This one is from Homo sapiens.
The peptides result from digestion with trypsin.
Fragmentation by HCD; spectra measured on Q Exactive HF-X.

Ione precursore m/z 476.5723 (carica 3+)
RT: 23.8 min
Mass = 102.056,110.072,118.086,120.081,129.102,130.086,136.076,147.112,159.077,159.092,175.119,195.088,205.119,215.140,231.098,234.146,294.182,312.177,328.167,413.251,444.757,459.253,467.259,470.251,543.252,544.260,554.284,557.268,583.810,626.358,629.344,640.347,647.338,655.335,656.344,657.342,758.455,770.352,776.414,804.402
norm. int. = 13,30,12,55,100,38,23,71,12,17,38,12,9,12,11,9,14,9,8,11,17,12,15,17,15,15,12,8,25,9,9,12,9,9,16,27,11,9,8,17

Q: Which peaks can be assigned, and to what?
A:
102.06 immonium E
110.07 immonium H
159.09 immonium W
175.12 y1
312.18 y2
328.17 y5²⁺
554.28 y4
557.27 y9²⁺
640.35 b5-H2O
655.34 y5
770.35 y6

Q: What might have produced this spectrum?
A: KWTELDTNQHR
Probability: 99%

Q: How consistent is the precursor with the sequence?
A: The m/z should be 476.5724 in theory, so the error is -0.2 ppm.

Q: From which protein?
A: Striatin-interacting protein 1 (STRIP1, Q5VSL9), residues 113 to 123.

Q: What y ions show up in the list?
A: y1, y2, y4, y5, y6 and y9.

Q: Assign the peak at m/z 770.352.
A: Identity of m/z 770.352: y6 - the last 6 residues (DTNQHR), charge 1+.